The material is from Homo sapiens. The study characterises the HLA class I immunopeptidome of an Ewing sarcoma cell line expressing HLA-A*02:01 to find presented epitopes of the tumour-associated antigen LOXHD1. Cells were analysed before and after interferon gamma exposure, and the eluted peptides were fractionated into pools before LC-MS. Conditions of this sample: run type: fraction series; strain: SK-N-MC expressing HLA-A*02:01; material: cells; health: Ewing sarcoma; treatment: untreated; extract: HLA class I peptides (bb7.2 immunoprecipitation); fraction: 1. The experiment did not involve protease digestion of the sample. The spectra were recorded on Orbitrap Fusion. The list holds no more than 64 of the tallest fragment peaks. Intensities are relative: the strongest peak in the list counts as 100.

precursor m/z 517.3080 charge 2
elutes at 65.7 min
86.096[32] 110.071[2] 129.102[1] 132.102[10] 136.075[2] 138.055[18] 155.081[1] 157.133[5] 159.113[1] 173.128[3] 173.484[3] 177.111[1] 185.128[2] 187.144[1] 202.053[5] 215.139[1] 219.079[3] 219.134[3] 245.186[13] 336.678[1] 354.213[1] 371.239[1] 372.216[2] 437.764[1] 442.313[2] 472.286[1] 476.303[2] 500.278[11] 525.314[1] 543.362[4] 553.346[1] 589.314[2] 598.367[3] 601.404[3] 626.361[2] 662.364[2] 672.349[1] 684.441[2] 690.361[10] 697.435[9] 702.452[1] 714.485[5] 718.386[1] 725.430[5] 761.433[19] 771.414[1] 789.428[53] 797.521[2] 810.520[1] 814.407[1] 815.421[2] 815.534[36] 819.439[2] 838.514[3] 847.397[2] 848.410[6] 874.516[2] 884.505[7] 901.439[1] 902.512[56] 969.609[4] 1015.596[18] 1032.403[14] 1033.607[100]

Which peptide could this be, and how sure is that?
AM(+15.99)TLRTVLL [0.98]

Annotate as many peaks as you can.
86.096 imm(L/I), 132.102 y1, 155.081 b2-CH4SO, 187.144 TL-CO internal, 215.139 TL internal, 219.079 b2, 245.186 y2, 336.678 b6-H2O(2+), 371.239 TLR internal, 472.286 TLRT internal, 525.314 b5-CH4SO, 589.314 b5, 601.404 y5, 626.361 b6-CH4SO, 662.364 a6, 672.349 b6-H2O, 690.361 b6, 714.485 y6, 725.430 b7-CH4SO, 761.433 a7, 771.414 b7-H2O, 789.428 b7, 797.521 y7-H2O, 815.534 y7, 838.514 b8-CH4SO, 874.516 a8, 884.505 b8-H2O, 902.512 b8, 1033.607 parent

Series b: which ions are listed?
b2, b5, b6, b7 and b8.